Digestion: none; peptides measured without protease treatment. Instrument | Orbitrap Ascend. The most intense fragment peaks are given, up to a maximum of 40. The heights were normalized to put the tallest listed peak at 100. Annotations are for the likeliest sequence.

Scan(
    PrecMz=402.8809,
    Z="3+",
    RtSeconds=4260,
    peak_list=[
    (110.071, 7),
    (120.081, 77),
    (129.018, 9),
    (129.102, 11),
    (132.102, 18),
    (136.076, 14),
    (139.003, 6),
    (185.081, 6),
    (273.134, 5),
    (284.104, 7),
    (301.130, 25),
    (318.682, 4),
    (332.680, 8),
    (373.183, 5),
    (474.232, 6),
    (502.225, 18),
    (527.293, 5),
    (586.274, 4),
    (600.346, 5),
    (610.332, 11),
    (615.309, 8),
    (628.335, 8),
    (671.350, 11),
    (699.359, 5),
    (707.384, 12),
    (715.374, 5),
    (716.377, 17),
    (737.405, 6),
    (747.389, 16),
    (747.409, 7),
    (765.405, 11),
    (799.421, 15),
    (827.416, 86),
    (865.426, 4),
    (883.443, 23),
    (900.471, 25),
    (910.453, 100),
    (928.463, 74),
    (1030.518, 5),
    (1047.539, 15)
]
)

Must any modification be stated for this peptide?
No modifications to list.

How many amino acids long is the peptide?
It contains 9 residues.

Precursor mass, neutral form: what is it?
From (m/z − 1.00728) × 3 we get 1205.621 Da.

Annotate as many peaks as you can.
132.102 y1 +L, 301.130 b2 +YH, 586.274 b4 +ER, 699.359 b5 +L, 827.416 b6 +Q, 928.463 b7 +T, 910.453 b7-H2O, 273.134 a2, 799.421 a6, 900.471 a7, 527.293 internal ERLQ, 110.071 imm. H, 120.081 imm. F, 136.076 imm. Y

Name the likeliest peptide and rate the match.
YHERLQTFL
Confidence in the match: 99%
Runners-up: nothing close

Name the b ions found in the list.
b2, b4, b5, b6 and b7.